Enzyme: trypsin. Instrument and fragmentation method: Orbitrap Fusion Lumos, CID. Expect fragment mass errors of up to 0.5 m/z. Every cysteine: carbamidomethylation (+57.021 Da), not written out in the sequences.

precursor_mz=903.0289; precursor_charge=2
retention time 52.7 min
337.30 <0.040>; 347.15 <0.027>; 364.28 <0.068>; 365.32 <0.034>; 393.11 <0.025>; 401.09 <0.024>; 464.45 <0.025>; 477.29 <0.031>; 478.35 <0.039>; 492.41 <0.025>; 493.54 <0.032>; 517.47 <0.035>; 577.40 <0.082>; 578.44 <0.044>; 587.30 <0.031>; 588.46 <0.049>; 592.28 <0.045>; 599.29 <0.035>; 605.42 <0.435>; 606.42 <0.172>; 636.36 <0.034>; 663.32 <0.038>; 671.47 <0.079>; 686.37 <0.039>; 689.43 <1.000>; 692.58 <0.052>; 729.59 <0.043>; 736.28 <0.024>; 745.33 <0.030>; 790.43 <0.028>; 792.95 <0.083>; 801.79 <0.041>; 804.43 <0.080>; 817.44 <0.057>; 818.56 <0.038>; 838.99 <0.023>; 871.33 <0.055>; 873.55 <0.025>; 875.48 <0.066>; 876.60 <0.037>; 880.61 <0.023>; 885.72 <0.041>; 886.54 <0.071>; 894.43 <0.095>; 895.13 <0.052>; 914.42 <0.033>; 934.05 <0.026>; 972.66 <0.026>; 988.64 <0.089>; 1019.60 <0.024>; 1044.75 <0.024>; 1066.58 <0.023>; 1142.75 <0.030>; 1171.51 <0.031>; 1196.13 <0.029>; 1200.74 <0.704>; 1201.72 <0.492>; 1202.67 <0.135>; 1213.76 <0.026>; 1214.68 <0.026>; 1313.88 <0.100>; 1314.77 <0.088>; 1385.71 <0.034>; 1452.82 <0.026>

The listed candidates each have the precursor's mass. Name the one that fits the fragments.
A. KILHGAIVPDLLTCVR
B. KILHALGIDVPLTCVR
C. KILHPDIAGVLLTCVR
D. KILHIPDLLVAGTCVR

Final answer: D, KILHIPDLLVAGTCVR. Ion types: b and y; matched: 7 for A, 6 for B, 8 for C and 14 for D.

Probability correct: 99%
Peak annotations: 337.30 (b3-H2O), 464.45 (a4), 492.41 (b4), 577.40 (a5), 587.30 (b5-H2O), 588.46 (b5-NH3), 592.28 (y5), 605.42 (b5), 606.42 (b5 isotope), 663.32 (y6), 745.33 (y7-NH3), 817.44 (b7), 818.56 (b7 isotope), 838.99 (y15++), 875.48 (y8), 876.60 (y8 isotope), 988.64 (y9), 1142.75 (b10), 1200.74 (y11), 1201.72 (y11 isotope), 1213.76 (b11), 1313.88 (y12), 1314.77 (y12 isotope)